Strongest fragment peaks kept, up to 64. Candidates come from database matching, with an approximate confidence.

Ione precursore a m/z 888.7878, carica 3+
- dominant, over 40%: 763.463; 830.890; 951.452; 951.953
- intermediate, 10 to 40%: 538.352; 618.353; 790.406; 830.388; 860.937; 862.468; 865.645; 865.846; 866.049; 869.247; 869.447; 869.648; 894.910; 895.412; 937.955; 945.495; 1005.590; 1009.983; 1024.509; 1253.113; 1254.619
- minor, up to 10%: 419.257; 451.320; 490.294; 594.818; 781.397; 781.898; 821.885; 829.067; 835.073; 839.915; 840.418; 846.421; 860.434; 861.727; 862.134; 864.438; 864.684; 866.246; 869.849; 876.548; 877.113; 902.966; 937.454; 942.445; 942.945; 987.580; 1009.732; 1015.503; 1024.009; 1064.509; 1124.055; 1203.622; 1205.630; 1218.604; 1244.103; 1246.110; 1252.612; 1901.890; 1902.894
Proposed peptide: (tmtpro)-NAQPTESRIY(ph)DEIPQSK(tmtpro)
Confidence: 0.98
Molecular formula: C100[13C]14H185N26[15N]4O40P
Theoretical neutral mass: 2663.3453 Da
Precursor error: -1.4 ppm
Intensity explained: 58%
Backbone bonds with an ion: 10 of 16
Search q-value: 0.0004
Protein: SLAM family member 5 (Cd84, Q18PI6)
Protein positions: 271-287
Protein's organism: Mus musculus
Observed mass: 2663.342 Da
Order not fixed by the main ion series: P4-E6, S7-R8, I9-D11, P14-Q15
Ions assigned: [(419.257, "b1"), (451.320, "y1"), (490.294, "b2"), (538.352, "y2"), (594.818, "b8^2"), (618.353, "b3"), (763.463, "y4"), (830.388, "b11^2"), (830.890, "b11^2 M+1"), (860.434, "y11^2"), (860.937, "y11^2 M+1"), (876.548, "y5"), (894.910, "b12^2"), (895.412, "b12^2 M+1"), (942.445, "b13-18^2"), (942.945, "b13-17^2"), (945.495, "b6"), (951.452, "b13^2"), (951.953, "b13^2 M+1"), (987.580, "y6-18"), (1005.590, "y6"), (1015.503, "b7-17"), (1024.009, "y14^2"), (1024.509, "y14^2 M+1"), (1901.890, "b13"), (1902.894, "b13 M+1")]

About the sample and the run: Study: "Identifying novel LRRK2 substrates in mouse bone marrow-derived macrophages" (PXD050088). organism=Mus musculus. Experimental condition: material: bone marrow-derived macrophages. Proteins were proteolysed with trypsin. Fragmentation by CID; spectra measured on Orbitrap Eclipse.